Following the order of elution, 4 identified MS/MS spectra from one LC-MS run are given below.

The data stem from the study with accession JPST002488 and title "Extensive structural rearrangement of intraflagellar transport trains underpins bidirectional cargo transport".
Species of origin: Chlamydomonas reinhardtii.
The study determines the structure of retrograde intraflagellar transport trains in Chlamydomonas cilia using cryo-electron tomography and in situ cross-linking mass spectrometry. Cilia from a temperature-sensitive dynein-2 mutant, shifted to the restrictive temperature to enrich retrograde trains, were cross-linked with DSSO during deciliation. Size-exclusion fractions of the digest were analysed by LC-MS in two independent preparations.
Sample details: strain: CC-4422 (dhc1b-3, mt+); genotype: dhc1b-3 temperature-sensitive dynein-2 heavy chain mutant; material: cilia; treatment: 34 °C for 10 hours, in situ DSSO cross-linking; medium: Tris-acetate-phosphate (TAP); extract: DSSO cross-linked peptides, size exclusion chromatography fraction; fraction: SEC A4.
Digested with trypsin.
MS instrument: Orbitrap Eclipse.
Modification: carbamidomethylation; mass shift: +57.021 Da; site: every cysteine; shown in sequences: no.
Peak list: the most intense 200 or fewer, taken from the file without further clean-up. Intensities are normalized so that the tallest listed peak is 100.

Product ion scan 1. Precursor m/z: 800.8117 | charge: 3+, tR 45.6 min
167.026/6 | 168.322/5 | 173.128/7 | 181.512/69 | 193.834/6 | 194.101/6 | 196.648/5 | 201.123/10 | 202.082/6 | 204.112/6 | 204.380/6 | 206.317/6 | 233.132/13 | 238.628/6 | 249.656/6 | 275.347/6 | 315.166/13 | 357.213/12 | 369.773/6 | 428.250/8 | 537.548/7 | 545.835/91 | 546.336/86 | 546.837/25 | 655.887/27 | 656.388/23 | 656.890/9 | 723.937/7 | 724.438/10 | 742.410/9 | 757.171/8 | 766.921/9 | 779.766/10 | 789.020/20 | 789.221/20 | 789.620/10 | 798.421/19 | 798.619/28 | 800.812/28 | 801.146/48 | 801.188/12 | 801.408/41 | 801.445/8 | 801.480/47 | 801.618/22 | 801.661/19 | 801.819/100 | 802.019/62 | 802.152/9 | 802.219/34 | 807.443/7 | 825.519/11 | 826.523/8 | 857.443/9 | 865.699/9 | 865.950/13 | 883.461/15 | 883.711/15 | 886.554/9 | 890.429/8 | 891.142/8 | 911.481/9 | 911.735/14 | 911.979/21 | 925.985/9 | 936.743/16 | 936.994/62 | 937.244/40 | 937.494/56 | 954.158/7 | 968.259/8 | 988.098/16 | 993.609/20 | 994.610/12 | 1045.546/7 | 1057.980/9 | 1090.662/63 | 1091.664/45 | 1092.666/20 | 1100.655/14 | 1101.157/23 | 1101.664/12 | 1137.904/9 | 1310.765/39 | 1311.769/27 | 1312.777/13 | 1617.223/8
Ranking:
1. ISGGISNLLVKVEPPAPLQAVAVK (good)
PTMs: none | Molecular formula: C110H190N28O31 | Protein match: ethanolamine kinase (CHLRE_06g291600v5, A0A2K3DQF6) | Residues the ladder does not order: I1-S2, S6-N7, L9-V10, K11-E13, P15-A16, P17-K24
Fragment annotation: 173.128 [a2]; 201.123 [b2]; 202.082 [internal-SGG]; 315.166 [b4]; 357.213 [internal-KVE]; 428.250 [b5]; 545.835 [y11++]; 546.336 [y11++ M+1]; 546.837 [y11++ M+2]; 655.887 [b13++]; 656.388 [b13++ M+1]; 656.890 [b13++ M+2]; 723.937 [y14++]; 724.438 [y14++ M+1]; 742.410 [b8]; 800.812 [parent+++]; 801.146 [parent+++ M+1]; 825.519 [y8]; 826.523 [y8 M+1]; 886.554 [y17++]; 993.609 [y10]; 994.610 [y10 M+1]; 1090.662 [y11]; 1091.664 [y11 M+1]; 1092.666 [y11 M+2]; 1100.655 [y22++]; 1101.157 [y22++ M+1]; 1101.664 [y22++ M+2]; 1310.765 [b13]; 1311.769 [b13 M+1]; 1312.777 [b13 M+2]

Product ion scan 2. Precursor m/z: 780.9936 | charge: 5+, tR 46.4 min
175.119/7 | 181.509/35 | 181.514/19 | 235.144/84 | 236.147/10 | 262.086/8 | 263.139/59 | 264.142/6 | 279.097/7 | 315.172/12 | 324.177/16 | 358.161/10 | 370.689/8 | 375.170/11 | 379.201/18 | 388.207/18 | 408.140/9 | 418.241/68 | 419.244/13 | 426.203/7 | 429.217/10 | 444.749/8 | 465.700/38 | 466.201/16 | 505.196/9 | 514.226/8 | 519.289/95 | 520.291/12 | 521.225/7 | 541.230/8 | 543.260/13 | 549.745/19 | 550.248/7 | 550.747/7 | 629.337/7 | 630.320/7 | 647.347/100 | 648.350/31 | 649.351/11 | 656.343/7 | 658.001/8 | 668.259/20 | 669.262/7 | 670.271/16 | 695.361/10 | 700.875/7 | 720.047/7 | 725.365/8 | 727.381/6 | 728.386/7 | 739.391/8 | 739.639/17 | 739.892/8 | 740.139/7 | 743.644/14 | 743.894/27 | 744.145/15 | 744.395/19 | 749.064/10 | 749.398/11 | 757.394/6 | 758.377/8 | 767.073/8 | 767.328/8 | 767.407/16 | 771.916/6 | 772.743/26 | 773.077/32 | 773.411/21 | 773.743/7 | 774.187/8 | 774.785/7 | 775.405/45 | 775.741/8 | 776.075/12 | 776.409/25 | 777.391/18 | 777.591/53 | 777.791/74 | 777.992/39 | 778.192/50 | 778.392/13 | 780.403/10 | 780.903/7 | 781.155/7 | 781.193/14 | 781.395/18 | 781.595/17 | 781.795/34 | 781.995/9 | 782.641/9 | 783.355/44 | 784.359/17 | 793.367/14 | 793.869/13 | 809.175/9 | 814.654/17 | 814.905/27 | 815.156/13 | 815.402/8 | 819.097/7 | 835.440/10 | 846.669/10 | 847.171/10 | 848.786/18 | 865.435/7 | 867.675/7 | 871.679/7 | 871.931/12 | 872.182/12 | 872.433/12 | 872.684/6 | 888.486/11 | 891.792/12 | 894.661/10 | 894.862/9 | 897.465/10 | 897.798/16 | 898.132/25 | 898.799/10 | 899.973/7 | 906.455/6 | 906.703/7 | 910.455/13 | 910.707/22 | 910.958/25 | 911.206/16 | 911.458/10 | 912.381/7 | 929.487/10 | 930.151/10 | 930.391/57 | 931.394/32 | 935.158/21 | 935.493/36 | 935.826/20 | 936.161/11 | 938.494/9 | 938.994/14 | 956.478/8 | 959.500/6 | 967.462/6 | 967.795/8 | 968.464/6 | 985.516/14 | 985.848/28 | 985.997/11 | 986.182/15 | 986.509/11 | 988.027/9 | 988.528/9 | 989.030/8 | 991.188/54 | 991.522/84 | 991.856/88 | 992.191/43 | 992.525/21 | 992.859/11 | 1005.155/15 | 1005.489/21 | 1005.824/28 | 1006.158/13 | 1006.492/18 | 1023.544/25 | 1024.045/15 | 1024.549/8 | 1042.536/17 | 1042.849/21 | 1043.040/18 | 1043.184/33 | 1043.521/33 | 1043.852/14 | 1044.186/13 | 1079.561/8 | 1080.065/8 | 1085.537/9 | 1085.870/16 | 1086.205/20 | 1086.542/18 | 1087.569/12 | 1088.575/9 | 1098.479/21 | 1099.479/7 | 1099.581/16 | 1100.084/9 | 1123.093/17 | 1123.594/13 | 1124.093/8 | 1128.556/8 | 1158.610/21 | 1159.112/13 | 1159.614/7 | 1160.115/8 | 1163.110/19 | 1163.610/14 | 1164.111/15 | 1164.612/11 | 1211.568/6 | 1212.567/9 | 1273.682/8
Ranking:
1. YVYDELM[Oxidation]PAIM[Oxidation]NLAAQAVTQHVHGSGALLQQTGSVR (firm)
PTMs: oxidation on M7 and oxidation on M11 | Molecular formula: C169H270N48O54S2 | Protein match: Flagellar associated protein (CHLRE_14g614850v5, A0A2K3CXH6) | Residues the ladder does not order: Y1-V2, P8-A9, M11-L13, T19-H23, G24-A27, G33-V35
Fragment annotation: 175.119 [y1]; 235.144 [a2]; 236.147 [a2 M+1]; 262.086 [internal-M[Oxidation]N]; 263.139 [b2]; 264.142 [b2 M+1]; 279.097 [internal-YD]; 315.172 [y6-H2O++]; 324.177 [y6++]; 358.161 [internal-DEL]; 375.170 [internal-IM[Oxidation]N]; 379.201 [y7-H2O++]; 388.207 [y7++]; 408.140 [internal-YDE]; 418.241 [y4]; 419.244 [y4 M+1]; 426.203 [b3]; 429.217 [internal-LM[Oxidation]PA]; 444.749 [y8++]; 505.196 [internal-DELM[Oxidation]]; 519.289 [y5]; 520.291 [y5 M+1]; 521.225 [internal-YDEL]; 541.230 [b4]; 543.260 [internal-PAIM[Oxidation]N]; 629.337 [y6-H2O]; 630.320 [y6-NH3]; 647.347 [y6]; 648.350 [y6 M+1]; 649.351 [y6 M+2]; 656.343 [internal-PAIM[Oxidation]NL]; 670.271 [b5]; 749.064 [y22+++]; 749.398 [y22+++ M+1]; 757.394 [y7-H2O]; 758.377 [y7-NH3]; 772.743 [y23+++]; 773.077 [y23+++ M+1]; 773.411 [y23+++ M+2]; 773.743 [y23+++ M+3]; 775.405 [y7]; 776.409 [y7 M+1]; 777.391 [parent-H2O^5]; 777.591 [parent-NH3^5]; 777.791 [parent-NH3^5 M+1]; 777.992 [parent-NH3^5 M+2]; 778.192 [parent-NH3^5 M+3]; 783.355 [b6]; 784.359 [b6 M+1]; 888.486 [y8]; 897.465 [y26+++]; 897.798 [y26+++ M+1]; 898.132 [y26+++ M+2]; 912.381 [b7-H2O]; 929.487 [y18-H2O++]; 930.391 [b7]; 931.394 [b7 M+1]; 935.158 [y27+++]; 935.493 [y27+++ M+1]; 935.826 [y27+++ M+2]; 936.161 [y27+++ M+3]; 938.494 [y18++]; 938.994 [y18++ M+1]; 967.462 [b27+++]; 967.795 [b27+++ M+1]; 988.027 [y19++]; 988.528 [y19++ M+1]; 989.030 [y19++ M+2]; 991.188 [y29+++]; 991.522 [y29+++ M+1]; 991.856 [y29+++ M+2]; 992.191 [y29+++ M+3]; 1005.155 [b28+++]; 1005.489 [b28+++ M+1]; 1005.824 [b28+++ M+2]; 1006.158 [b28+++ M+3]; 1023.544 [y20++]; 1024.045 [y20++ M+1]; 1024.549 [y20++ M+2]; 1042.849 [b29+++]; 1043.184 [b29+++ M+1]; 1043.521 [b29+++ M+2]; 1043.852 [b29+++ M+3]; 1085.537 [b30+++]; 1085.870 [b30+++ M+1]; 1086.205 [b30+++ M+2]; 1086.542 [b30+++ M+3]; 1087.569 [y21++]; 1098.479 [b9]; 1099.479 [b9 M+1]; 1123.093 [y22++]; 1123.594 [y22++ M+1]; 1124.093 [y22++ M+2]; 1158.610 [y23++]; 1159.112 [y23++ M+1]; 1159.614 [y23++ M+2]; 1160.115 [y23++ M+3]; 1211.568 [b10]; 1212.567 [b10 M+1]; 1273.682 [y13]

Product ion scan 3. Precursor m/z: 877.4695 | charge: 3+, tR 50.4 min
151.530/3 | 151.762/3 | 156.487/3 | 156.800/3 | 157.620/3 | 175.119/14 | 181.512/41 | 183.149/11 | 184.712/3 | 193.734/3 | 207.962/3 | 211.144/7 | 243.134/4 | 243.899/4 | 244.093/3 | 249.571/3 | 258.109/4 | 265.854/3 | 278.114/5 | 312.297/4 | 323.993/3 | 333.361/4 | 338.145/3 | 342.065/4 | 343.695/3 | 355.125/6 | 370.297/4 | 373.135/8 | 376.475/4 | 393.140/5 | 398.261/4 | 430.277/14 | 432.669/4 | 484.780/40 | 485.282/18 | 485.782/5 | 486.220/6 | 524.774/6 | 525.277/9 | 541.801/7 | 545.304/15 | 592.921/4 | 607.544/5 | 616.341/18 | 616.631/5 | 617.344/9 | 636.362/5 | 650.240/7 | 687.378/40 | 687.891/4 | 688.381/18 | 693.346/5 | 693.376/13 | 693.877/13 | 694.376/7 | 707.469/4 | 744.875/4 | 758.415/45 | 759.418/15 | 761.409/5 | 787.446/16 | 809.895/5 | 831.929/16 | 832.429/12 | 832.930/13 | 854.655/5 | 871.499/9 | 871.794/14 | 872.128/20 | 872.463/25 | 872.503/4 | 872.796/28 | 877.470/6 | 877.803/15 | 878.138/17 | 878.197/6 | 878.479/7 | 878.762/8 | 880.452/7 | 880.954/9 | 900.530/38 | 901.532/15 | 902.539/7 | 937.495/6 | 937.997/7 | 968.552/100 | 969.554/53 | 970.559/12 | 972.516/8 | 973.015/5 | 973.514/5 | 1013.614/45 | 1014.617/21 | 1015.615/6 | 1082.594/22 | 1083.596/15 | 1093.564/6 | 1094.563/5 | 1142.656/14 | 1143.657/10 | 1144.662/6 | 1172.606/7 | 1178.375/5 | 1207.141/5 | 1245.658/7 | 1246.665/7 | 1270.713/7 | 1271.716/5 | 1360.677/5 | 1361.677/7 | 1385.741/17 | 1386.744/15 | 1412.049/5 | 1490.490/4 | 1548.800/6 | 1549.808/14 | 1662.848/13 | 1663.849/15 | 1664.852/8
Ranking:
1. VAVFRDVIIEQDYNPLAAADAAIR (firm)
PTMs: none | Molecular formula: C118H188N32O36 | Protein match: Flagellar associated protein (CHLRE_03g145387v5, A0A2K3DV98) | Residues the ladder does not order: V1-V7, A21-I23
Fragment annotation: 175.119 [y1]; 183.149 [internal-PL-CO]; 211.144 [internal-PL]; 243.134 [internal-IE]; 244.093 [internal-QD]; 258.109 [internal-EQ]; 278.114 [internal-YN]; 355.125 [internal-EQD-H2O]; 373.135 [internal-EQD]; 393.140 [internal-DYN]; 430.277 [y4]; 484.780 [y10++]; 485.282 [y10++ M+1]; 485.782 [y10++ M+2]; 486.220 [internal-IEQD]; 541.801 [y11++]; 545.304 [y5]; 616.341 [y6]; 617.344 [y6 M+1]; 687.378 [y7]; 688.381 [y7 M+1]; 693.376 [b12++]; 693.877 [b12++ M+1]; 694.376 [b12++ M+2]; 744.875 [y14++]; 758.415 [y8]; 759.418 [y8 M+1]; 787.446 [b7]; 831.929 [b14++]; 832.429 [b14++ M+1]; 832.930 [b14++ M+2]; 871.499 [y9]; 871.794 [parent-NH3+++]; 872.128 [parent-NH3+++ M+1]; 872.463 [parent-NH3+++ M+2]; 872.796 [parent-NH3+++ M+3]; 877.470 [parent+++]; 877.803 [parent+++ M+1]; 878.138 [parent+++ M+2]; 878.479 [parent+++ M+3]; 880.452 [b15++]; 880.954 [b15++ M+1]; 900.530 [b8]; 901.532 [b8 M+1]; 902.539 [b8 M+2]; 968.552 [y10]; 969.554 [y10 M+1]; 970.559 [y10 M+2]; 972.516 [b17++]; 973.015 [b17++ M+1]; 973.514 [b17++ M+2]; 1013.614 [b9]; 1014.617 [b9 M+1]; 1015.615 [b9 M+2]; 1082.594 [y11]; 1083.596 [y11 M+1]; 1142.656 [b10]; 1143.657 [b10 M+1]; 1144.662 [b10 M+2]; 1172.606 [y21-NH3++]; 1245.658 [y12]; 1246.665 [y12 M+1]; 1270.713 [b11]; 1271.716 [b11 M+1]; 1360.677 [y13]; 1361.677 [y13 M+1]; 1385.741 [b12]; 1386.744 [b12 M+1]; 1548.800 [b13]; 1662.848 [b14]; 1663.849 [b14 M+1]; 1664.852 [b14 M+2]

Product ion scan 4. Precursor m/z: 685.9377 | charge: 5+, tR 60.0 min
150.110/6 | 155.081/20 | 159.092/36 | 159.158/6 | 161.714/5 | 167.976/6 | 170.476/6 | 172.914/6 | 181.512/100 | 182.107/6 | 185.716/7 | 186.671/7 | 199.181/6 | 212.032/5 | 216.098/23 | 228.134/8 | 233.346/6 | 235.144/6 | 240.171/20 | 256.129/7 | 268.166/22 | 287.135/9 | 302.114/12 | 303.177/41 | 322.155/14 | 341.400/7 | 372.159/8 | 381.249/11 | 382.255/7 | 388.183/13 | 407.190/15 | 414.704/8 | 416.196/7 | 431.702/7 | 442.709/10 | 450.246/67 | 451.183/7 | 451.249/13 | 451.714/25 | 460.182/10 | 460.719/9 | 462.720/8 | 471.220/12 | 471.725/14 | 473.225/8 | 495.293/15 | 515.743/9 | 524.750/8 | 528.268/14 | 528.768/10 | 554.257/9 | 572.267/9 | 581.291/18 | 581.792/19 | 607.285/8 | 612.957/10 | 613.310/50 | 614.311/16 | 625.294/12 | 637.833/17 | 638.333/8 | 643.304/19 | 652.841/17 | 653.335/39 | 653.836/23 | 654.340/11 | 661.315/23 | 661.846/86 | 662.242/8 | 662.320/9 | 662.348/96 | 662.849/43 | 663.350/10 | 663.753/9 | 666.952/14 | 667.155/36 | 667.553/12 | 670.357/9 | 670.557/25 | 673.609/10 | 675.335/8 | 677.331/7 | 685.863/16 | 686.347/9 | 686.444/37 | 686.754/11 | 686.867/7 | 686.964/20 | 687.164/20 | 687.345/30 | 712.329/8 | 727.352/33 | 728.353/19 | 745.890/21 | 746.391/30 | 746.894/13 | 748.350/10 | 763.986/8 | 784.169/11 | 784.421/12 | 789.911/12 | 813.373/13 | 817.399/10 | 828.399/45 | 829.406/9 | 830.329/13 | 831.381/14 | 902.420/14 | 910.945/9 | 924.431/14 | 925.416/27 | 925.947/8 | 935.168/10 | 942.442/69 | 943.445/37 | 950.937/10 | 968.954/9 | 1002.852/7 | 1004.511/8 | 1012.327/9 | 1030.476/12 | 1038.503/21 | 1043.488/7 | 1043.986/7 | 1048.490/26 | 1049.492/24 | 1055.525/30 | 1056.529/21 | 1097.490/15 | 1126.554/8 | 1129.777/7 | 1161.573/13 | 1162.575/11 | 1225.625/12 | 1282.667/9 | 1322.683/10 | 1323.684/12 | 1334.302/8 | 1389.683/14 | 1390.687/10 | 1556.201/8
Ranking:
1. AGGTTTTASTAQLLDWGTDSPAPGIINTNYFGAR (firm)
PTMs: none | Molecular formula: C149H229N41O52 | Protein match: Fibrocystin-L (CHLRE_07g340450v5, A0A2K3DKH4) | Residues the ladder does not order: A1-T4, T6-A8, T10-Q12, L14-D15, G17-S20, P21-A22, G24-I25, G32-R34
Fragment annotation: 155.081 [internal-PG]; 159.092 [imm. W]; 216.098 [internal-NT]; 228.134 [internal-IN]; 256.129 [internal-SPA]; 268.166 [internal-PGI]; 287.135 [b4]; 302.114 [internal-DW]; 303.177 [y3]; 381.249 [internal-PGII]; 388.183 [b5]; 414.704 [y7++]; 450.246 [y4]; 451.249 [y4 M+1]; 460.182 [internal-DWGT]; 462.720 [y8-H2O++]; 471.220 [b6-H2O]; 471.725 [y8++]; 495.293 [internal-PGIIN]; 528.268 [y9++]; 528.768 [y9++ M+1]; 572.267 [b7-H2O]; 613.310 [y5]; 614.311 [y5 M+1]; 643.304 [b8-H2O]; 652.841 [y12-H2O++]; 653.335 [y12-NH3++]; 653.836 [y12-NH3++ M+1]; 654.340 [y12-NH3++ M+2]; 661.315 [b8]; 661.846 [y12++]; 662.320 [b8 M+1]; 662.348 [y12++ M+1]; 662.849 [y12++ M+2]; 663.350 [y12++ M+3]; 727.352 [y6]; 728.353 [y6 M+1]; 745.890 [y14++]; 746.391 [y14++ M+1]; 746.894 [y14++ M+2]; 748.350 [b9]; 828.399 [y7]; 829.406 [y7 M+1]; 831.381 [b10-H2O]; 902.420 [b11-H2O]; 924.431 [y8-H2O]; 925.416 [y8-NH3]; 925.947 [y18++]; 942.442 [y8]; 943.445 [y8 M+1]; 1030.476 [b12-H2O]; 1038.503 [y9-NH3]; 1048.490 [b12]; 1049.492 [b12 M+1]; 1055.525 [y9]; 1056.529 [y9 M+1]; 1161.573 [b13]; 1162.575 [b13 M+1]; 1225.625 [y11]; 1322.683 [y12]; 1323.684 [y12 M+1]; 1389.683 [b15]; 1390.687 [b15 M+1]